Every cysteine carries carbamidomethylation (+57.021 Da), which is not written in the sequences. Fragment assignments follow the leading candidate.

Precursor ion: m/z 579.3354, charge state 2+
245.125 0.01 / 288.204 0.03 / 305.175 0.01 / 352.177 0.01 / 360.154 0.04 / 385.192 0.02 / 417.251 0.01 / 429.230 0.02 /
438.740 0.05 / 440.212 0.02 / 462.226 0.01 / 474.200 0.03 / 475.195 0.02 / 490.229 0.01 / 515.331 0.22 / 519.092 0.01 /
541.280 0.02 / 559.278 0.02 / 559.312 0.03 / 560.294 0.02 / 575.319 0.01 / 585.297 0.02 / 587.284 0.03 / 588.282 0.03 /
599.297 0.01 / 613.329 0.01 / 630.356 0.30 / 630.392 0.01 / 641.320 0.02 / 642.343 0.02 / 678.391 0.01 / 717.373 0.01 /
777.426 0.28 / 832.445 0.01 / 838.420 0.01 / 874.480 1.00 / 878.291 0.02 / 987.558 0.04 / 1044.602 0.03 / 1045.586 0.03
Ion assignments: y2 at 288.20; int(PFD) at 360.15; y7-NH3++ at 429.23; int(PFDN) at 474.20; int(FDNI) at 490.23; y4 at 515.33; int(PFDNI) at 587.28; y5-NH3 at 613.33; y5 at 630.36; y6 at 777.43; y7 at 874.48; y8 at 987.56; y9 at 1044.60
Proposed sequence: IGIPFDNILR 99%
PTMs: none | Calculated mass: 1156.6604 Da | Explained intensity: 81% | From protein: Saccharopine dehydrogenase [NAD(+), L-lysine-forming] (lys3, Q09694) | Location: 216-225 | Precursor neutral mass: 1156.656 Da

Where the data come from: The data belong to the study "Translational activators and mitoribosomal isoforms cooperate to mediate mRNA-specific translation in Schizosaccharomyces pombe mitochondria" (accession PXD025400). The sample was sourced from Schizosaccharomyces pombe 927. Anti-cMyc immunoprecipitation from mitochondria (Mg2+), short SDS-PAGE migration, Coomassie staining, in-gel trypsin digestion; nanoElute C18 Aurora column 100 min gradient, timsTOF Pro PASEF DDA, m/z 100-1700. The sample: material: mitochondria; extract: anti-cMyc immunoprecipitate. The peptides result from digestion with trypsin. MS used: timsTOF Pro.